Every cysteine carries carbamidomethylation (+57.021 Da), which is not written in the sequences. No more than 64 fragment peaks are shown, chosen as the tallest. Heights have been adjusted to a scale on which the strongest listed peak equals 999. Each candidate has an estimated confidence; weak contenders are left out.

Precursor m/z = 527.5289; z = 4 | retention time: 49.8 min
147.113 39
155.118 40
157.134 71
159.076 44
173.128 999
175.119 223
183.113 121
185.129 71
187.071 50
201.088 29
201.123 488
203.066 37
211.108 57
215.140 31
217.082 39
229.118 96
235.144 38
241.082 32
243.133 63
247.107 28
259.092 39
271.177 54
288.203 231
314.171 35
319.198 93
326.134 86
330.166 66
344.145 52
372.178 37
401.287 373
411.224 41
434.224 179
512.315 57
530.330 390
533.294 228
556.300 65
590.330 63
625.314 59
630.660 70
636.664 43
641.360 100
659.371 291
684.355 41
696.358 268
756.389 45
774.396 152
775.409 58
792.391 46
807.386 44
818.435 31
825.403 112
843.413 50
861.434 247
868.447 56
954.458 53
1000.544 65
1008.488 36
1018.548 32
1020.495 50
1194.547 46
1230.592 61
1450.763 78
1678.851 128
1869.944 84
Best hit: TVEVDIKKDAFSDEEIIR, 99%
PTMs: none
Formula: C92H151N23O33
Calculated mass: 2106.0845 Da
Precursor error: +1.0 ppm
Share of listed intensity explained: 69%
Cleavages seen: 13 of 17
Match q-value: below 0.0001
Species: Sordaria macrospora
Measured neutral mass: 2106.086 Da
Assignments: [(159.076, "internal DA-CO"), (173.128, "a2"), (175.119, "y1"), (183.113, "b2-H2O"), (187.071, "internal DA"), (201.123, "b2"), (203.066, "internal SD"), (211.108, "internal VE-H2O"), (215.140, "internal EI-CO"), (229.118, "internal VE"), (241.082, "internal EE-H2O"), (243.133, "internal EI"), (259.092, "internal EE"), (271.177, "y2-NH3"), (288.203, "y2"), (326.134, "internal EVD-H2O"), (330.166, "b3"), (344.145, "internal EVD"), (372.178, "internal EEI"), (401.287, "y3"), (411.224, "b4-H2O"), (512.315, "y4-H2O"), (530.330, "y4"), (641.360, "y5-H2O"), (659.371, "y5"), (756.389, "y6-H2O"), (774.396, "y6"), (843.413, "y7-H2O"), (861.434, "y7"), (1008.488, "y8"), (1194.547, "y10"), (1450.763, "y12"), (1678.851, "y14")]
Probably co-isolated: LALEEAGAEYVDTAK (3+, m/z 527.27): y1 147.113, b2 185.129, y3 319.198, y4 434.224, y5 533.294, b5 556.300, b7 684.355, y6 696.358, y7 825.403

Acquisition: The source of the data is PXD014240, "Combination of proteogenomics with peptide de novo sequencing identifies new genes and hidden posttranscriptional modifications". This sample is of Sordaria macrospora origin. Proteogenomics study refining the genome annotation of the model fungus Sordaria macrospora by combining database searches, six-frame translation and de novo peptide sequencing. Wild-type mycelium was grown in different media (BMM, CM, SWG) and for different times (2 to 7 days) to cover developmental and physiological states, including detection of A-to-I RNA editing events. Conditions of this sample: strain: R19027 (wild type); genotype: wild type; genome: PRJNA391581; material: mycelium; time: 7 days; medium: BMM liquid medium; method: trypsin digestion, pH 8. Enzyme used for proteolysis: trypsin.